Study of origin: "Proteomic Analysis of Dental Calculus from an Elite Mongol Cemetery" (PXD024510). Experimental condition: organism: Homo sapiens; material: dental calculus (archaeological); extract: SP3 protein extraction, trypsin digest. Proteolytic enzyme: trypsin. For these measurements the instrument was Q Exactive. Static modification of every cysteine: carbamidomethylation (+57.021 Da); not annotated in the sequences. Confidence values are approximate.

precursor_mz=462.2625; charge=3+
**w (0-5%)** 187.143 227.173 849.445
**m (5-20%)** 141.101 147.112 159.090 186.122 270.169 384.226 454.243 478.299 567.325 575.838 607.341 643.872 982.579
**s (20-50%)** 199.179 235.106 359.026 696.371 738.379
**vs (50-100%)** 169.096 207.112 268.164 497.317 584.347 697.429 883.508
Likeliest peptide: YAPAVWISPRPK
Confidence in the match: high
Next best: -
Elemental formula: C67H101N17O15
Share of listed intensity explained: 76%
Bonds covered: 7 of 11
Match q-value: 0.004
Peak identities: {"141.101": "int(AP-CO)", "147.112": "y1+", "159.090": "imm W", "169.096": "int(AP)", "207.112": "a2+", "235.106": "b2+", "268.164": "int(PAV)", "384.226": "y10+++", "454.243": "int(PAVW)", "497.317": "y4+", "567.325": "y5-NH3+", "575.838": "y10++", "584.347": "y5+", "697.429": "y6+", "883.508": "y7+", "982.579": "y8+"}